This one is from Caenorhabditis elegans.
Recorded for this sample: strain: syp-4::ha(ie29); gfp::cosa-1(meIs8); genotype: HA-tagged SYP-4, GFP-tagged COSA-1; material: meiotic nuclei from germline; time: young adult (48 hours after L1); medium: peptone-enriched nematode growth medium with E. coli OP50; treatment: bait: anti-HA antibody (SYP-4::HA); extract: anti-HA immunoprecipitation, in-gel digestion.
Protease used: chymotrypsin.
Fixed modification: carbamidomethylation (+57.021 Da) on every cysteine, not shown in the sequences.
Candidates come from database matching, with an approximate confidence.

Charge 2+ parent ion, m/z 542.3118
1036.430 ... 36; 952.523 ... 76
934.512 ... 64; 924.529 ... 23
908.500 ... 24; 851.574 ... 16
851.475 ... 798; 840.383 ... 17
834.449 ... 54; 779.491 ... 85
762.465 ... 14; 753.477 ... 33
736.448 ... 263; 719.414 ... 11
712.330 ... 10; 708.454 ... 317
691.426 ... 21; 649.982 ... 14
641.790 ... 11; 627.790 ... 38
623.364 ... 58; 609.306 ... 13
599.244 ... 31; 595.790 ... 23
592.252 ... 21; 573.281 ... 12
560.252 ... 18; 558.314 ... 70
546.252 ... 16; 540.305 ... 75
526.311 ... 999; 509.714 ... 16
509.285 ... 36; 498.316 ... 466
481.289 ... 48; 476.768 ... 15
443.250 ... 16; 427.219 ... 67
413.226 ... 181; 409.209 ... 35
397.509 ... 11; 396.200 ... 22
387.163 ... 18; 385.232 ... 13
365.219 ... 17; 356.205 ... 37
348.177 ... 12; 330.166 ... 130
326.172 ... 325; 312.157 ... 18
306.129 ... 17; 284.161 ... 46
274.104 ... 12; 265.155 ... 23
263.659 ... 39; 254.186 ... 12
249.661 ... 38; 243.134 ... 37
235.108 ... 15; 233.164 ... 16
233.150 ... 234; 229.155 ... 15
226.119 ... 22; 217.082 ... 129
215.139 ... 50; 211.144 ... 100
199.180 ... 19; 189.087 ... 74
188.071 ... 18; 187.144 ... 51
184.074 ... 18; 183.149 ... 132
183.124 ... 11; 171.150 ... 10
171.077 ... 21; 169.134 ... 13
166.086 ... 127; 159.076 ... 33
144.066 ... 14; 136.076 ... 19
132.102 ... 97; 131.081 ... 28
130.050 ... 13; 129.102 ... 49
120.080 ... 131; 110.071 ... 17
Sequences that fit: {"RAQGLPLDTL": "99%"}
Theoretical neutral mass: 1082.6084 Da
Precursor mass error: +0.6 ppm
Explained intensity: 77%
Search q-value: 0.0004
Protein match: Transcriptional regulatory protein (taco-1, Q965T4)
Location: 96-105
Taxon: Caenorhabditis elegans
Precursor neutral mass: 1082.609 Da
Order not fixed by the main ion series: R1-Q3
Fragment matches:
526.311  b_5
851.475  b_8
498.316  a_5
326.172  int PLD
708.454  a_7
736.448  b_7
233.150  y_2
413.226  b_4
183.149  int LP-28
330.166  y_3-18
217.082  int DT
211.144  int LP
132.102  y_1
952.523  b_9
540.305  y_5-18
189.087  int DT-28
558.314  y_5
427.219  int PLDT
934.512  b_9-18
623.364  b_6
834.449  b_8-17
215.139  y_2-18
263.659  b_5^2+
356.205  b_3
509.285  b_5-17
924.529  a_9
396.200  b_4-17
443.250  y_4-18
476.768  b_9^2+
385.232  a_4
348.177  y_3
719.414  b_7-17